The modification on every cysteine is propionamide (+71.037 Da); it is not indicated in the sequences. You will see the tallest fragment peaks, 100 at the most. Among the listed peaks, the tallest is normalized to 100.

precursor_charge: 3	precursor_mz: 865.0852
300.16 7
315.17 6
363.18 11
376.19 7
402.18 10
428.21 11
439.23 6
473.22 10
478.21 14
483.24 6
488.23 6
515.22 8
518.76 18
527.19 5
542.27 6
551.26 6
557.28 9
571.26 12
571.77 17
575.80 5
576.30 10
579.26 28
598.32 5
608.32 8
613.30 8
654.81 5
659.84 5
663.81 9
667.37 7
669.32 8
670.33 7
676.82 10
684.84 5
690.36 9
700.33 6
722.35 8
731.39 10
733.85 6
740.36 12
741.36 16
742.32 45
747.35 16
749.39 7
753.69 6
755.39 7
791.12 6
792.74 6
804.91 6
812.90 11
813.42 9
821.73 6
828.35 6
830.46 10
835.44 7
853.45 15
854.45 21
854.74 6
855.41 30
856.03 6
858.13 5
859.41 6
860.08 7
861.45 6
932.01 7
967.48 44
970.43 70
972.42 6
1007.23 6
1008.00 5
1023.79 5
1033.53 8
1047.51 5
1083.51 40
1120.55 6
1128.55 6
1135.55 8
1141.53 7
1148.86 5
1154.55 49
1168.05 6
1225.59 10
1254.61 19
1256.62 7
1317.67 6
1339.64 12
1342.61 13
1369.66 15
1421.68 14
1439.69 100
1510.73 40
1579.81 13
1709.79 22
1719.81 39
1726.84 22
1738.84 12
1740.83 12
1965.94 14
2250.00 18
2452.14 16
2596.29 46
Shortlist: {"KADPQEAINCLNAAIDIYTDMGR": "confident, 99%"}
Modifications: only the fixed ones | Error: +1.0 ppm | Share of listed intensity explained: 53% | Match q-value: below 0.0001 | Protein match: Beta-soluble NSF attachment protein (NAPB, Q9H115) | Protein positions: 94-116 | Taxon: Homo sapiens | Order not shown by the fragments: K1-D3, P4-E6, M21-R23
Identified fragments:
300.16 → internal-AID
315.17 → b3
363.18 → y3
402.18 → internal-INC
428.21 → y7^2
473.22 → internal-AINC
478.21 → y4
542.27 → y9^2
571.26 → b10^2
579.26 → y5
613.30 → y11^2
669.32 → b6
670.33 → y12^2
684.84 → b12^2
722.35 → b7-18
740.36 → b7
742.32 → y6
747.35 → b14-17^2
835.44 → b8-18
853.45 → b8
855.41 → y7
859.41 → precursor-17^3
967.48 → b9
970.43 → y8
1008.00 → b18^2
1083.51 → y9
1141.53 → b10
1154.55 → y10
1225.59 → y11
1254.61 → b11
1339.64 → y12
1421.68 → b13-18
1439.69 → b13
1510.73 → b14
1738.84 → b16
1740.83 → y15

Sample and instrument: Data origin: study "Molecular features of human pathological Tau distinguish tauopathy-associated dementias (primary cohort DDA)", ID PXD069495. Sample source (organism): Homo sapiens. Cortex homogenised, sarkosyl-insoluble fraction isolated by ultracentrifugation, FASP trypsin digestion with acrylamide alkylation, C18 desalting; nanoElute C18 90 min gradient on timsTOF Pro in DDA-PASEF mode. Sample details: material: cerebral cortex; clinical group: chronic traumatic encephalopathy; extract: sarkosyl-insoluble fraction. The proteins had been digested by trypsin. Instrument: timsTOF Pro.